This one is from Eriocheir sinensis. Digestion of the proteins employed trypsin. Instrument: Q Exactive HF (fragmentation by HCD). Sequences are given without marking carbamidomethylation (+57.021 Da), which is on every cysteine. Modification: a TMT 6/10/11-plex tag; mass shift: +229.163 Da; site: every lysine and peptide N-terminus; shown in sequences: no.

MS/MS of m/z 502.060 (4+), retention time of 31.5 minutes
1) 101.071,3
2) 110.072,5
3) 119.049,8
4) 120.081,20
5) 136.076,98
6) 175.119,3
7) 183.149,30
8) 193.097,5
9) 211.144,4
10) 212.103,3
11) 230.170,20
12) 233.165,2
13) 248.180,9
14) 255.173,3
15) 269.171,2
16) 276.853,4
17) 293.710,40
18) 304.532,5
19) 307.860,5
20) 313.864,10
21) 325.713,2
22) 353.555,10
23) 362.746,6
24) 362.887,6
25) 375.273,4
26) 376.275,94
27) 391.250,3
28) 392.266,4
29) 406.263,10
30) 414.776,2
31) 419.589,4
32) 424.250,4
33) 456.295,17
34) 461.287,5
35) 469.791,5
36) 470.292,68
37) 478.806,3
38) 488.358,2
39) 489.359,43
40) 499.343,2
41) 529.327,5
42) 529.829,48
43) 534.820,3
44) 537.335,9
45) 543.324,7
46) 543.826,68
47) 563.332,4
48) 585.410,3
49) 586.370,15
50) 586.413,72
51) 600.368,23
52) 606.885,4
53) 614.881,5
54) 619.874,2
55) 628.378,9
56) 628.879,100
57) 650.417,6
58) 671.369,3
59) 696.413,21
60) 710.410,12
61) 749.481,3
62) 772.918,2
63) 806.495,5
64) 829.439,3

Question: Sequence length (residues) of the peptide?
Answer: It has 11 residues.

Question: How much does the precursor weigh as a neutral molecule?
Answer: A neutral mass of 2004.211 Da follows from (m/z − 1.00728) × 4.

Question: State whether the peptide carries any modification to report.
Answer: No modifications to list.

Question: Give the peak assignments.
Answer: 101.07 Imm-Q; 110.07 Imm-H; 120.08 Imm-F; 136.08 Imm-Y; 183.15 internal PI-CO; 211.14 internal PI; 230.17 whole tag; 293.71 y3(2+); 313.86 b4(3+); 362.75 b2(2+); 362.89 b5(3+); 376.28 y1; 406.26 b3(2+); 419.59 b7(3+); 461.29 b4-H2O(2+); 470.29 b4(2+); 489.36 y2; 534.82 b5-H2O(2+); 543.83 b5(2+); 586.41 y3; 600.37 b6(2+); 619.87 b7-H2O(2+); 628.88 b7(2+); 710.41 b8(2+); 749.48 y4; 806.50 y5

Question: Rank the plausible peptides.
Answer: KHSQFIGYPIK
Estimated confidence: 0.99

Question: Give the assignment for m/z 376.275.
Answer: For m/z 376.275, the assignment is y1: the last residue (K), charge 1+.

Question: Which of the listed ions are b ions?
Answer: b2, b3, b4, b5, b6, b7 and b8.